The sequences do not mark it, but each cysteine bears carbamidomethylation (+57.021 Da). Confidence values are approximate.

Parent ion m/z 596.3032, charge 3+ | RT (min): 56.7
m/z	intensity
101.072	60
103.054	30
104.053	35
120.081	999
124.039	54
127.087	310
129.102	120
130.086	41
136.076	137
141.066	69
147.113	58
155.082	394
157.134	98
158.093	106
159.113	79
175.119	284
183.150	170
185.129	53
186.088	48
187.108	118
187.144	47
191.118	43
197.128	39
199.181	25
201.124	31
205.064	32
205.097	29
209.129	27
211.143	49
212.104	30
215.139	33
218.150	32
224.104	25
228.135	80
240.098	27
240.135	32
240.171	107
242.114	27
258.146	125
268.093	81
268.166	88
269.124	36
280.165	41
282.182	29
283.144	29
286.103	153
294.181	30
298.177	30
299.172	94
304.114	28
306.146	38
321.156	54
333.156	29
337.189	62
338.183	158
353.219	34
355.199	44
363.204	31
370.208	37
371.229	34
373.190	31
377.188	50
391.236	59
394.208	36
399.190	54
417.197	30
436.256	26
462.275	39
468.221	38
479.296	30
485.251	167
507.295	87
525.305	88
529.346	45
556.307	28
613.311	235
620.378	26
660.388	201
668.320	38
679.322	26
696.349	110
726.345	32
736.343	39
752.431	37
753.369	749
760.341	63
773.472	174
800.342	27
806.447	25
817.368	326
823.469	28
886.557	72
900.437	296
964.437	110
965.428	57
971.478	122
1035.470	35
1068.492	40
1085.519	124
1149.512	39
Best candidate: GPISVAINAFGM[Oxidation]QFYR
Assignment confidence: 99%
Elemental formula: C82H123N21O22S
Mass error: +0.3 ppm
Taxon: Homo sapiens
Measured neutral mass: 1785.888 Da
Residues the ladder does not order: G1-P2, V5-A6
Fragment ions: immonium Q at 101.072, immonium M at 104.053, immonium F at 120.081, a2 at 127.087, immonium Y at 136.076, b2 at 155.082, internal AI-28 at 157.134, y1-17 at 158.093, internal SV-28 at 159.113, y1 at 175.119, internal PI-28 at 183.150, internal AI at 185.129, internal NA at 186.088, internal SV at 187.108, internal IS at 201.124, internal GM[Oxidation] at 205.064, internal FG at 205.097, internal PI at 211.143, internal IN at 228.135, internal SVA-18 at 240.135, a3 at 240.171, internal SVA at 258.146, b3 at 268.166, internal PIS-18 at 280.165, internal PIS at 298.177, internal AIN at 299.172, y2-17 at 321.156, internal NAF at 333.156, b4-18 at 337.189, y2 at 338.183, b4 at 355.199, internal AINA at 370.208, internal ISVA at 371.229, b5-18 at 436.256, y3-17 at 468.221, y3 at 485.251, b6-18 at 507.295, b6 at 525.305, y4 at 613.311, b7-18 at 620.378, y5-64 at 696.349, b8 at 752.431, y6-64 at 753.369, y5 at 760.341, y6-17 at 800.342, b9-17 at 806.447, y6 at 817.368, b9 at 823.469, y7-64 at 900.437, y7 at 964.437, y8-64 at 971.478, y8 at 1035.470, y9-64 at 1085.519, y9 at 1149.512

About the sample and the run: The material is from Homo sapiens. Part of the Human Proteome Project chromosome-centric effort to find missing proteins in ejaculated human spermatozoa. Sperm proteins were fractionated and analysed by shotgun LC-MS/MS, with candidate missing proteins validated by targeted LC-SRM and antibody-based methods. Experimental condition: material: ejaculated spermatozoa. Cleavage enzyme: trypsin. Fragmentation was done with HCD.